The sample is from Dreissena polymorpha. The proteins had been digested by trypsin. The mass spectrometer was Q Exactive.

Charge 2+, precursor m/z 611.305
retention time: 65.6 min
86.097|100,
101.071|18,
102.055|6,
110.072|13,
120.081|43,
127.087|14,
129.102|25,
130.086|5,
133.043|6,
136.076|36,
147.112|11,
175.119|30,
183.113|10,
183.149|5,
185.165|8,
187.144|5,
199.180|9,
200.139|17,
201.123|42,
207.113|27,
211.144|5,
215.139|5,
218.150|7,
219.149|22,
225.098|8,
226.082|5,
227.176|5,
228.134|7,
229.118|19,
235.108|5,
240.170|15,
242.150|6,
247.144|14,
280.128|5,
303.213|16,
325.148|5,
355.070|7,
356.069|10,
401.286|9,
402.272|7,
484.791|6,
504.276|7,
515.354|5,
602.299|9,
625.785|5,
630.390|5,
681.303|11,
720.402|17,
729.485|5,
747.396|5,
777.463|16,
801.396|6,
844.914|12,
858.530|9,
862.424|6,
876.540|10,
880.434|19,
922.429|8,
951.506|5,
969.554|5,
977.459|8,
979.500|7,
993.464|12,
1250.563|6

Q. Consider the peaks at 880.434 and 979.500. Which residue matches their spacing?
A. Peak-to-peak difference 99.066; matches valine (V), residue mass 99.068.

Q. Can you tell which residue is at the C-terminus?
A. Arginine, symbol R.

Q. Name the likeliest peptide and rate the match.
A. QNVC(cam)GFDLLR (99%)

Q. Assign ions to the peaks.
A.
* 86.097 = immonium L/I
* 101.071 = a1
* 120.081 = immonium F
* 133.043 = immonium C(cam)
* 175.119 = y1
* 225.098 = b2-H2O
* 226.082 = b2-NH3
* 325.148 = b3-NH3
* 401.286 = y3
* 602.299 = precursor-H2O²⁺
* 720.402 = y6
* 862.424 = y7-H2O
* 880.434 = y7
* 979.500 = y8

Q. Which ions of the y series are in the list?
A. y1, y3, y6, y7 and y8.